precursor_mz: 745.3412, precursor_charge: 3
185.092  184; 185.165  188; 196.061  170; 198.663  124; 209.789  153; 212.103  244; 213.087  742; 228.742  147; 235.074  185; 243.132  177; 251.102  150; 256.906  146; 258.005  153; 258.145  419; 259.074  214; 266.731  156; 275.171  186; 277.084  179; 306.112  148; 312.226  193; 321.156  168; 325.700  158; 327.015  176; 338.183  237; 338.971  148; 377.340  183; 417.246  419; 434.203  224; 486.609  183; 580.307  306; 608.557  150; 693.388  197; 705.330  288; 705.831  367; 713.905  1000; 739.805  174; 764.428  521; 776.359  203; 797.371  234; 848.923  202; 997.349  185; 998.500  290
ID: EM(+15.99)KLDNNPDYSM(+15.99)ALYAAQK
Chance of being right: 90%
Modifications: oxidation on M2 and oxidation on M12
Chemical formula: C95H148N24O34S2
Mass error: -0.6 ppm
Backbone bonds with an ion: 7 of 18
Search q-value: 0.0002
From protein: Lipoprotein, putative (CT0711, Q8KEH8)
Species: Chlorobaculum tepidum
Neutral mass: 2233.002 Da
Fragment matches: 213.087 b2-CH4SO, 258.145 y2-NH3, 259.074 b2-H2O, 275.171 y2, 277.084 b2, 306.112 internal SM(+15.99)A, 417.246 y4, 434.203 internal YAAQ, 580.307 y5, 693.388 y6, 764.428 y7, 797.371 b7-CH4SO, 998.500 y9

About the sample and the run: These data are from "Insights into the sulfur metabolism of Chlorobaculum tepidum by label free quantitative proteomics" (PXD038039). Taxon: Chlorobaculum tepidum TLS. Recorded for this sample: material: extracellular sulfur globules; time: 20 hours post incubation. Proteins were subjected to digestion with trypsin. MS2 fragmentation method: HCD.